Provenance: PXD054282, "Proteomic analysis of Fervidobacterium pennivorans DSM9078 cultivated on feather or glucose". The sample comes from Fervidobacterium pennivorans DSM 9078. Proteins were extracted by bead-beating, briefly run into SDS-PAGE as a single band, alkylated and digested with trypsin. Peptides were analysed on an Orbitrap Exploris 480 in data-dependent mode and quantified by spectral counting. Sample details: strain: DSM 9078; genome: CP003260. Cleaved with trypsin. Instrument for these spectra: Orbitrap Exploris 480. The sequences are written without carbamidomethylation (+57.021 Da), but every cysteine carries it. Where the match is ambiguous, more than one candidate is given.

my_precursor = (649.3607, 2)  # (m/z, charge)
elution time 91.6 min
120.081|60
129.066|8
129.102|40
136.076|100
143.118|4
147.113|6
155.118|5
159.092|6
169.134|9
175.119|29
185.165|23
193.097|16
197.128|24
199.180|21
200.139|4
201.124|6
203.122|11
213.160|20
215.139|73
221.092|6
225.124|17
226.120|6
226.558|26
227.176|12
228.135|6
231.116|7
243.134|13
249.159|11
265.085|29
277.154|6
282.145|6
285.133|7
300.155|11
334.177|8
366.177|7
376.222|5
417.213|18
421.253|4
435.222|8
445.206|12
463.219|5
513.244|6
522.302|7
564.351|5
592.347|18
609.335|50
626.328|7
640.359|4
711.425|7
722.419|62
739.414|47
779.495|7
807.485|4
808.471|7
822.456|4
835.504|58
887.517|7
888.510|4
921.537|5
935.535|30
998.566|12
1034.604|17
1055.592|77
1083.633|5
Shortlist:
#1 EIGYLISTFVR [99%]
PTMs: none; Monoisotopic mass: 1296.7078 Da; Intensity explained: 61%; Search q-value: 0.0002; From protein: Hydrolase or acyltransferase of alpha/beta superfamily (Ferpe_1695, H9UE10); Protein's organism: Fervidobacterium pennivorans; Precursor neutral mass: 1296.707 Da
Peak identities: 120.081 [immonium F]; 136.076 [immonium Y]; 175.119 [y1]; 193.097 [GY-CO internal]; 199.180 [LI-CO internal]; 201.124 [IS internal]; 215.139 [a2]; 221.092 [GY internal]; 225.124 [b2-H2O]; 227.176 [LI internal]; 243.134 [b2]; 249.159 [YL-CO internal]; 277.154 [YL internal]; 282.145 [b3-H2O]; 300.155 [b3]; 334.177 [IGY internal]; 421.253 [y3]; 435.222 [a4]; 445.206 [b4-H2O]; 463.219 [b4]; 522.302 [y4]; 609.335 [y5]; 640.359 [precursor-H2O 2+]; 722.419 [y6]; 835.504 [y7]; 998.566 [y8]; 1055.592 [y9]